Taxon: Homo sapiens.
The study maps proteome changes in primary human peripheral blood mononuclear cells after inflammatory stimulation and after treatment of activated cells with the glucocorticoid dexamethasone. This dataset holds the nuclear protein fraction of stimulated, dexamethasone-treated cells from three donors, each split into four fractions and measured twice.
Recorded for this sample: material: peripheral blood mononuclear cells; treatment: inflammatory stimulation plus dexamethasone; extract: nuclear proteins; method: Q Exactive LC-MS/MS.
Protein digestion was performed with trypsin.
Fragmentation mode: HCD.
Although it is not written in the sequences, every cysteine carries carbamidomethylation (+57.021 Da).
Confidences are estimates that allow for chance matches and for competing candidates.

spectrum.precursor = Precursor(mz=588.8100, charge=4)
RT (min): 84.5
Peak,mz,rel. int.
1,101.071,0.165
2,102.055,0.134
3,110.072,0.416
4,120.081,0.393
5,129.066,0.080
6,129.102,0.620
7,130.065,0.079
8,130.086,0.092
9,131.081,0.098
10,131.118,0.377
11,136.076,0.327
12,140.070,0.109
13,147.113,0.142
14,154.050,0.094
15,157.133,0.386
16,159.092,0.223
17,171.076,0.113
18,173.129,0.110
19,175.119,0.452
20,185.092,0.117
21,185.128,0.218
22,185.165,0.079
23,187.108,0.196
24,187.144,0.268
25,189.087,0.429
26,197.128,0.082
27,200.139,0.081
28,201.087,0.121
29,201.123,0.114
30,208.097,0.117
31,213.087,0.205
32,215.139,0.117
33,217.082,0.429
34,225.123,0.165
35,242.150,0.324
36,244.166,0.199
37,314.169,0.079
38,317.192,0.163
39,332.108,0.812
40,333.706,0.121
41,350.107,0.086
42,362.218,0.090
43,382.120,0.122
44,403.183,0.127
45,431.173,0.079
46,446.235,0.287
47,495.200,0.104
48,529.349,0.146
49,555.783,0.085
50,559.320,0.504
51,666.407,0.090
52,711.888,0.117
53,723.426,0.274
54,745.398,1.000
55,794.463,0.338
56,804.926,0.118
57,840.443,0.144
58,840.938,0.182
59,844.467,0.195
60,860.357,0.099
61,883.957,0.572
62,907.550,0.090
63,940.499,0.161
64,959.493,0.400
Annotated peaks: 883.957 -> y(17)++, 175.119 -> y(1), 110.072 -> H immonium, 794.463 -> y(7), 242.150 -> b(2), 723.426 -> y(6), 840.938 -> y(16)++ isotope, 101.071 -> Q immonium, 225.123 -> b(2)-NH3, 940.499 -> y(18)++, 529.349 -> y(4), 840.443 -> y(16)++, 102.055 -> E immonium, 333.706 -> y(5)++, 804.926 -> y(15)++, 711.888 -> y(13)++, 666.407 -> y(5), 907.550 -> y(8), 362.218 -> y(6)++
First choice: LQETLSAADRCGAALAGHQLIR via the M+1 peak
Est. probability: 90%
Competing matches: nothing close
Mods: only the fixed ones | Calculated mass: 2350.2176 Da | Backbone bonds with an ion: 12 of 21 | Organism: Homo sapiens | Measured neutral mass: 2351.211 Da (M+1 peak)